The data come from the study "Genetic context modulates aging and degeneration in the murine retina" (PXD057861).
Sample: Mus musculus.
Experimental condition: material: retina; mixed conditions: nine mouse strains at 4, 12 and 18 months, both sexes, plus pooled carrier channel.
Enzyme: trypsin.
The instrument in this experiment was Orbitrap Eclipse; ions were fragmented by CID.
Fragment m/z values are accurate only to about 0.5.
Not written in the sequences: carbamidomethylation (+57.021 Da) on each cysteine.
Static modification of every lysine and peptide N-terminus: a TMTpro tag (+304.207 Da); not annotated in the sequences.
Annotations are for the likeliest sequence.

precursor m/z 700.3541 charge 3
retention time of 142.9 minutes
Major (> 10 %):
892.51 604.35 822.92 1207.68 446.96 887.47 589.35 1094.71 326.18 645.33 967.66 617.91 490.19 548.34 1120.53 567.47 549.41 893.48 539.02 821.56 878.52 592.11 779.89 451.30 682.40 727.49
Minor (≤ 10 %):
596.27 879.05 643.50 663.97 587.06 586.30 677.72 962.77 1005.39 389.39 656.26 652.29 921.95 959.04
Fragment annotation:
  326.18 y2
  682.40 y5
  1120.53 y9
  821.56 b5
  446.96 b6 2+
  1094.71 b8
  604.35 b9 2+
  822.92 b13 2+
  887.47 b14 2+
  967.66 b15 2+
  539.02 b8-H2O 2+
  878.52 b14-H2O 2+
  892.51 y7 or b6
  1207.68 y10 or b9
First choice: LMSANASDLPLNIECF
Confidence in the match: confident
Monoisotopic mass: 2098.0400 Da
Error: +0.2 ppm
Bond coverage: 9 of 15
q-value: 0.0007
Measured neutral mass: 2098.040 Da
Specificity: one end was not made by the enzyme
Residues the ladder does not order: L1-N5, P10-L11, N12-I13